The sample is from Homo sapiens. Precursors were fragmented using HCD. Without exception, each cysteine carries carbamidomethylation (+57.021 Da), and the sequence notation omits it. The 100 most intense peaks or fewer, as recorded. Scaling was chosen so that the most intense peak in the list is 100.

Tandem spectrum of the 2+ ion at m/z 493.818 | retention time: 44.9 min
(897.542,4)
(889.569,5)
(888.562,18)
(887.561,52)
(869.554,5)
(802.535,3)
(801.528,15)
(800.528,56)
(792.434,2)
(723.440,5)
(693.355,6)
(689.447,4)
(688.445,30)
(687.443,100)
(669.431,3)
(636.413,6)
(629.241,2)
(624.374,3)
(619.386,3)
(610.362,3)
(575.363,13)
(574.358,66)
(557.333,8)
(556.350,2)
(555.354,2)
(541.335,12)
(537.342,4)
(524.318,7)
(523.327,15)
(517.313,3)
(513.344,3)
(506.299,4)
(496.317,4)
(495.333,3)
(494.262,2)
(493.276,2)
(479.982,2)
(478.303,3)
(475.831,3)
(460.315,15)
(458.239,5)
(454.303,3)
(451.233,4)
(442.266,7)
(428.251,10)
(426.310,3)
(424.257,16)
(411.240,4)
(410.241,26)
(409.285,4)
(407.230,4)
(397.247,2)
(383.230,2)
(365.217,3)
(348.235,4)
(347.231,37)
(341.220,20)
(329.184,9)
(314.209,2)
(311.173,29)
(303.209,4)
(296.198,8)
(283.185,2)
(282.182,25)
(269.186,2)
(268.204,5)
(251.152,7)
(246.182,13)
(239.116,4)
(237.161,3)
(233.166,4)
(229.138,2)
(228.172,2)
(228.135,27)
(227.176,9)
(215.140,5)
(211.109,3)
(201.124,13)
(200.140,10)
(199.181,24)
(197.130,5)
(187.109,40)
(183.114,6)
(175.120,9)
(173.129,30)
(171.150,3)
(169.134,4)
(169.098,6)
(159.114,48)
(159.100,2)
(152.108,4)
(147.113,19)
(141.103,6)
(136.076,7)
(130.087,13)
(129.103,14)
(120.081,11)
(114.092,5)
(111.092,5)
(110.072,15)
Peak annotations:
- y1, 147.113
- y2, 246.182
- y3, 347.231
- y4, 460.315
- y5, 574.358
- y6, 687.443
- y7, 800.528
- y8, 887.561
- b2, 187.109
- y1-H2O, 129.103
- y1-NH3, 130.087
- y2-H2O, 228.172
- y5-H2O, 556.350
- y5-NH3, 557.333
- y6-H2O, 669.431
- y8-H2O, 869.554
- b2-H2O, 169.098
- b3-H2O, 282.182
- b7-H2O, 723.440
- a2, 159.114
- int(SI-CO), 173.129
- int(SI-H2O), 183.114
- int(IT-H2O), 197.130
- int(II-CO), 199.181
- int(IN-CO), 200.140
- int(SI), 201.124
- int(IT), 215.140
- int(II), 227.176
- int(IN), 228.135
- int(SII-H2O), 296.198
- int(NIT-H2O), 311.173
- int(SII), 314.209
- int(NIT), 329.184
- int(IIN), 341.220
- int(SIIN), 428.251
- int(INIT), 442.266
- int(IINI), 454.303
- int(IN) isotope, 229.138
- b3-H2O isotope, 283.185
- y3 isotope, 348.235
- y5 isotope, 575.363
- y6 isotope, 688.445
- y6 2nd isotope, 689.447
- y7 isotope, 801.528
- y7 2nd isotope, 802.535
- y8 isotope, 888.562
- y8 2nd isotope, 889.569
Best match: VSIINITVK
Confidence: 0.99
Modified residues: none
Chemical formula: C45H83N11O13
Calculated monoisotopic mass: 985.6172 Da
Bonds covered: 8 of 8
Observed mass: 985.621 Da